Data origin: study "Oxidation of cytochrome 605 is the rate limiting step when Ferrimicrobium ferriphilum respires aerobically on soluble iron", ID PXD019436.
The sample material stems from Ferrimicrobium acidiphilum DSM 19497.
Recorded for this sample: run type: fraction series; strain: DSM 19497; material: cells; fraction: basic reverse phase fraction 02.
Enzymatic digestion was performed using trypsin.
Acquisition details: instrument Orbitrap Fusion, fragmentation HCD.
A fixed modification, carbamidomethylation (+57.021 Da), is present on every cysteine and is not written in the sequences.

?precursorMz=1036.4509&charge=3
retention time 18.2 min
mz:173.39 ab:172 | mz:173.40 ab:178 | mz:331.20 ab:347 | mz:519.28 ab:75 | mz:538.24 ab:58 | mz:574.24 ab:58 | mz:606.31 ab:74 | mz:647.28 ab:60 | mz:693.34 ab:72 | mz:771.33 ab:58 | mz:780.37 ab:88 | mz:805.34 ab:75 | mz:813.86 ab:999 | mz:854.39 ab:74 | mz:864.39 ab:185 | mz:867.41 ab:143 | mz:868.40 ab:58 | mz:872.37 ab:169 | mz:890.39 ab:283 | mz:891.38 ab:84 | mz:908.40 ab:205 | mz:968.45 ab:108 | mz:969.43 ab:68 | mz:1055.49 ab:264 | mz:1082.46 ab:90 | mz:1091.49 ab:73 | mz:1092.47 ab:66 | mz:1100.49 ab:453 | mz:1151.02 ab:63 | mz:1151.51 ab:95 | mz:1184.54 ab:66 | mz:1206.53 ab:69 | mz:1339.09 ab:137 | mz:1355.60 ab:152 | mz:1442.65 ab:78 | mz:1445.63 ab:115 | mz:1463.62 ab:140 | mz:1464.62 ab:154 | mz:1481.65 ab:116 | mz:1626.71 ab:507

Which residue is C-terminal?
Lysine, written K.

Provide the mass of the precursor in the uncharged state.
3106.331 Da; that is (m/z − 1.00728) times 3.

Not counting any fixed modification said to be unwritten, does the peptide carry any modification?
Yes, report deamidation on Q23.

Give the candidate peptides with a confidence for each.
- TSTAAGGSSSTPSNSSTPSSGNQ(deam)STSSSSSTPSK [very likely]
- TSTAAGGSSSTPSNSSTPSSGN(deam)QSTSSSSSTPSK [long shot]
Same sequence; the site is what is uncertain.

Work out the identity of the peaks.
y3: 331.20
y5: 519.28
y6: 606.31
y7: 693.34
y8: 780.37
y9: 867.41
y10: 968.45
y11: 1055.49
y12: 1184.54
y14: 1355.60
y15: 1442.65
y17: 1626.71
y17^2+: 813.86
y18^2+: 864.39
y23^2+: 1100.49
y24^2+: 1151.02
b11: 908.40
b13: 1092.47
b14: 1206.53
b17: 1481.65
y17-NH3^2+: 805.34
y23-H2O^2+: 1091.49
b11-H2O: 890.39
b17-H2O: 1463.62
b17-NH3: 1464.62

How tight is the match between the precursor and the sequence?
Calculated m/z 1036.4504 implies an error of +0.5 ppm.